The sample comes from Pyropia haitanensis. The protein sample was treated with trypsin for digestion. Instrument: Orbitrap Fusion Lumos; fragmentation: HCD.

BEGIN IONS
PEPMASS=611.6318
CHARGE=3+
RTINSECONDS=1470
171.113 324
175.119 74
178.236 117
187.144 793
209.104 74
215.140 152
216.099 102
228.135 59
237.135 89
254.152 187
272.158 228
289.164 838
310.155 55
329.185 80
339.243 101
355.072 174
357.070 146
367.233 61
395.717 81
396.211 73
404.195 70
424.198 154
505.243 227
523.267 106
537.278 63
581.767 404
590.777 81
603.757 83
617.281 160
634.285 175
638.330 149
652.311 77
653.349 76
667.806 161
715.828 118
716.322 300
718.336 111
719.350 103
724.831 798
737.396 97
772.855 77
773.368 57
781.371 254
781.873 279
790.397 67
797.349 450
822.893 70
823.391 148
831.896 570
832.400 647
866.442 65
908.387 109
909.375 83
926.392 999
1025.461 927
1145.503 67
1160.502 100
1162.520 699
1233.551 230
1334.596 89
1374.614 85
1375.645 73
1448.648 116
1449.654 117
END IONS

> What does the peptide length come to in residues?
Its length is 16 residues.

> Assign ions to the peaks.
m/z 175.119: y1+
m/z 289.164: y2+
m/z 404.195: y3+
m/z 505.243: y4+
m/z 634.285: y5+
m/z 797.349: y6+
m/z 926.392: y7+
m/z 1025.461: y8+
m/z 1162.520: y9+
m/z 581.767: y9++
m/z 1233.551: y10+
m/z 617.281: y10++
m/z 1334.596: y11+
m/z 667.806: y11++
m/z 1448.648: y12+
m/z 724.831: y12++
m/z 781.371: y13++
m/z 831.896: y14++
m/z 171.113: b2+
m/z 272.158: b3+
m/z 772.855: b14++
m/z 908.387: y7-H2O+
m/z 909.375: y7-NH3+
m/z 1145.503: y9-NH3+
m/z 715.828: y12-H2O++
m/z 716.322: y12-NH3++
m/z 822.893: y14-H2O++
m/z 823.391: y14-NH3++
m/z 254.152: b3-H2O+
m/z 367.233: b4-H2O+
m/z 395.717: b8-H2O++
m/z 396.211: b8-NH3++
m/z 187.144: int. IT-CO
m/z 209.104: int. AH
m/z 215.140: int. IT
m/z 216.099: int. NT
m/z 228.135: int. IN
m/z 237.135: int. HV
m/z 310.155: int. TAH
m/z 329.185: int. TIN
m/z 424.198: int. NTAH
m/z 781.873: y13++ isotope
m/z 832.400: y14++ isotope
m/z 1449.654: y12+ isotope

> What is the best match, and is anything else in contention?
#1 GITINTAHVEYETDNR 0.99

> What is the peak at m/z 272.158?
The peak at m/z 272.158 belongs to b3+, i.e. the first 3 residues (GIT), charge 1+.

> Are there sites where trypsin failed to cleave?
Count: 0.

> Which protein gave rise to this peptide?
Elongation factor Tu, chloroplastic (tufA, Q1XDK1, Pyropia yezoensis), residues 60 to 75 (shared; other genes: 1).